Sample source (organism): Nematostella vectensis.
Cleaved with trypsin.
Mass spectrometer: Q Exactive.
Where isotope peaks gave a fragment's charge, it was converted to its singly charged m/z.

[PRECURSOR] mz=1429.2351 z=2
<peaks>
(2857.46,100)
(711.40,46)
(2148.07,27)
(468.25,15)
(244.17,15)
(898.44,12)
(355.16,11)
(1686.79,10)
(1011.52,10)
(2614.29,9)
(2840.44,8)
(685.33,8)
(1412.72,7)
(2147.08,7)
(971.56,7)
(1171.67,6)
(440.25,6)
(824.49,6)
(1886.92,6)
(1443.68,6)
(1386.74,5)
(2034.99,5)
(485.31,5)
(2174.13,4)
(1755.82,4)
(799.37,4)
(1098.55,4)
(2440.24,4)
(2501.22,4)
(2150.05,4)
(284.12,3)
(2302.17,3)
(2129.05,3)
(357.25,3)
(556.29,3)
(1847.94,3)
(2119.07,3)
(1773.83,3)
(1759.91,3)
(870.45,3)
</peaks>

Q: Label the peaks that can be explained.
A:
mz,ion
244.17,y2
284.12,int PEG
355.16,int PEGA
357.25,y3
468.25,int PEGAI
485.31,y5
556.29,b5
685.33,b6
711.40,y7
799.37,b8
824.49,y8
870.45,a9
898.44,b9
971.56,y9
1011.52,b10
1098.55,b11
1171.67,y11
1443.68,b14
1686.79,b17
1755.82,b18-18
1759.91,y17
1773.83,b18
1886.92,b19
2119.07,a21
2129.05,b21-18
2147.08,b21
2302.17,y23
2501.22,b25
2614.29,b26
2857.46,parent

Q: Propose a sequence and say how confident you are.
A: GIFTHEGGVLSSEESGVSIFIPEGAIPK, probability 99%

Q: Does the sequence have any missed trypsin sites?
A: No missed cleavages.

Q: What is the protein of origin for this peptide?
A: Tight junction protein ZO-1 (NEMVEDRAFT_v1g242549, A7S398), residues 815 to 842; the same sequence is also encoded elsewhere (other genes: 1).

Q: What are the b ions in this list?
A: b5, b6, b8, b9, b10, b11, b14, b17, b18, b19, b21, b25 and b26.

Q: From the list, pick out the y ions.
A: y2, y3, y5, y7, y8, y9, y11, y17 and y23.